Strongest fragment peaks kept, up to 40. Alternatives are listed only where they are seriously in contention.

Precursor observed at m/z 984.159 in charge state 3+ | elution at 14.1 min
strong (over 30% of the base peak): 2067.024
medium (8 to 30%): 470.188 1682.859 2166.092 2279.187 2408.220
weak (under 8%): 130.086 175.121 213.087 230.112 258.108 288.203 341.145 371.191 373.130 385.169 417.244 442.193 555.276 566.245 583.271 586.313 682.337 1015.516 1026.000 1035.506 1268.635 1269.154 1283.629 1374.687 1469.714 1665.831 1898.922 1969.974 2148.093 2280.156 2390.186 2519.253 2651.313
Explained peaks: 175.12: y1; 213.09: int(PD); 230.11: int(QE-CO); 258.11: int(QE); 288.20: y2; 341.15: int(PDQ); 371.19: int(QEL); 385.17: int(PASE); 417.24: y3; 442.19: int(TPDQ); 470.19: int(PDQE); 583.27: int(PDQEL); 586.31: y9²⁺; 682.34: int(PDQELV); 1015.52: y8; 1035.51: b10-NH3; 1268.64: y21²⁺; 1283.63: y10-NH3; 1374.69: y23²⁺; 1469.71: y11-NH3; 1665.83: y13-NH3; 1682.86: y13; 1898.92: y15; 1969.97: y16; 2067.02: y17; 2148.09: y18-H2O; 2166.09: y18; 2279.19: y19; 2390.19: y20-H2O; 2408.22: y20; 2519.25: y21-NH3; 2651.31: y22
Proposed sequence: TTPDQELVPASEPVWERPWSVEEIR
Confidence in the match: 99%
Modified residues: none; Molecular formula: C132H200N34O43; Calculated mass: 2949.4509 Da; Matched intensity: 94%; Cleavages seen: 15 of 24; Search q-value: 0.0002; Precursor neutral mass: 2949.455 Da; Residues whose order the peaks leave open: S11-E12, P13-E16, P18-E22

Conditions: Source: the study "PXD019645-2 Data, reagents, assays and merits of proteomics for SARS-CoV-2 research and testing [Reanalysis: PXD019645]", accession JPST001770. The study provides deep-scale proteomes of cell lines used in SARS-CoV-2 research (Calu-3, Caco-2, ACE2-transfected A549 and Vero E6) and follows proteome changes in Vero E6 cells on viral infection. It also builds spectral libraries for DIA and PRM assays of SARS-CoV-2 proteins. The sample was digested using trypsin. The data come from Orbitrap Fusion Lumos.